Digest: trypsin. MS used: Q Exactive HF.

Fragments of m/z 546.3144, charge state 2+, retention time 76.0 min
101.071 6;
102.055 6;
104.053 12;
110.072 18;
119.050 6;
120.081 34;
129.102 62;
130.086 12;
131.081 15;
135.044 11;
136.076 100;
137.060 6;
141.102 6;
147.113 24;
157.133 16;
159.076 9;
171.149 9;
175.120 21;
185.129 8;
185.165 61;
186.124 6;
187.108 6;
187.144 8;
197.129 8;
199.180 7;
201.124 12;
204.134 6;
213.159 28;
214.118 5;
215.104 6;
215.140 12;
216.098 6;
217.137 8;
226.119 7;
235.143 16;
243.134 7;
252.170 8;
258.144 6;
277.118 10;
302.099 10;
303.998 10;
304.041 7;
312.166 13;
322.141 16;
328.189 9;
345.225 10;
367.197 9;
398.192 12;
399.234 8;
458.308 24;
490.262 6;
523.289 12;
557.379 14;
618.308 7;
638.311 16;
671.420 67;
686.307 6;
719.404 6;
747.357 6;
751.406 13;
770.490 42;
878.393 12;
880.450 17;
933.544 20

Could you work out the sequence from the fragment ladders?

Charge 2+ and m/z 546.3144 put the neutral mass of the precursor at 1090.614 Da.

y series read C-terminus first; origin at water plus a proton (19.018):
y1 175.120: +156.102 = R
y3 345.225: +170.105 = a gap that could be A + V, or G + L/I
y4 458.308: +113.083 = L/I
y5 557.379: +99.071 = V
y6 671.420: +114.041 = N
y7 770.490: +99.070 = V
y8 933.544: +163.054 = Y
Last y ion to whole peptide (MH+): 158.08 = a gap that could be A + S, or G + T

Starting from a proton (1.007), the b series reads from the N-terminus:
b2 159.076: +158.069 = a gap that could be A + S, or G + T
b3 322.141: +163.065 = Y

From these steps alone: [158.069]YVNVL[170.105]R. Mass does not tell L from I, so L stands for either.

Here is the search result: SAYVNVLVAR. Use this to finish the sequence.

158.069 Da is SA, whose residues add up to 158.069.
170.105 Da is VA, whose residues add up to 170.106.
The whole peptide comes to 1090.613 Da, against 1090.614 measured.

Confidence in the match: 0.99
Fragment matches:
131.081 → a2
136.076 → immonium Y
159.076 → b2
175.120 → y1
322.141 → b3
345.225 → y3
458.308 → y4
557.379 → y5
671.420 → y6
770.490 → y7
933.544 → y8